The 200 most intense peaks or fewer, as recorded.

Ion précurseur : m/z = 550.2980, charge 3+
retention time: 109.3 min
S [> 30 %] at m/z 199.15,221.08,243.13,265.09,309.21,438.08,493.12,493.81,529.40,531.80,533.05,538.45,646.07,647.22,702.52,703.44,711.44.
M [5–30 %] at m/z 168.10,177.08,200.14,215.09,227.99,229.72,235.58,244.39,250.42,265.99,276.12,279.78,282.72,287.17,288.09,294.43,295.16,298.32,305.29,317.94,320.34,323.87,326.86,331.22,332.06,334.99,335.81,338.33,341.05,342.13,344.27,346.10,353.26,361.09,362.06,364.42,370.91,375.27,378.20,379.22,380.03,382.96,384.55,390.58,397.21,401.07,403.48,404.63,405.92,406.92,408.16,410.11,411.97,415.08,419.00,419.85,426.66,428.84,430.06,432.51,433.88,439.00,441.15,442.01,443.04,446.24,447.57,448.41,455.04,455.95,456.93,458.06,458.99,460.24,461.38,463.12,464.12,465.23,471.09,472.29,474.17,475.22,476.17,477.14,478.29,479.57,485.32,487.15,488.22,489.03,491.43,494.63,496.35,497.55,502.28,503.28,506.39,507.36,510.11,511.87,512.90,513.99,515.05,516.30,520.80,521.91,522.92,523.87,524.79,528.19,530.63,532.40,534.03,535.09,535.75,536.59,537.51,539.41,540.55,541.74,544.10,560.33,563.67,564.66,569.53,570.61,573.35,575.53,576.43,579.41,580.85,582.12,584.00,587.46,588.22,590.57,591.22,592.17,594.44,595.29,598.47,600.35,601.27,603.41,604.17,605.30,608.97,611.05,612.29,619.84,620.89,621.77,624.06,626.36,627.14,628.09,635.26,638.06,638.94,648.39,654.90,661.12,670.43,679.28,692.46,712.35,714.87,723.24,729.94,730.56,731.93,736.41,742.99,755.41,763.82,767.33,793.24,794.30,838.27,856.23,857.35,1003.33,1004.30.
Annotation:
| m/z | ion |
|---|---|
| 476.17 | y4+ |
| 397.21 | y7++ +FVA |
| 654.90 | y12++ |
| 711.44 | y13++ +L |
| 227.99 | b2+ +NL |
| 626.36 | b6+ |
| 755.41 | b7+ +E |
| 428.84 | b8++ +T |
| 502.28 | b9++ +F |
| 587.46 | b11++ +VA |
Top candidate: NLLADVETFVADTLK
Confidence: 99%
Not ruled out: none
Elemental formula: C74H121N17O25
Theoretical neutral mass: 1647.8720 Da
Mass error: +0.1 ppm
Bond coverage: 7 of 14
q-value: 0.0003
Measured neutral mass: 1647.872 Da
Order not shown by the fragments: N1-L2, A4-V6, V10-A11, D12-K15

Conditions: Protein digestion was performed with trypsin. These are CID spectra. MS2 resolution: low (0.5 m/z tolerance).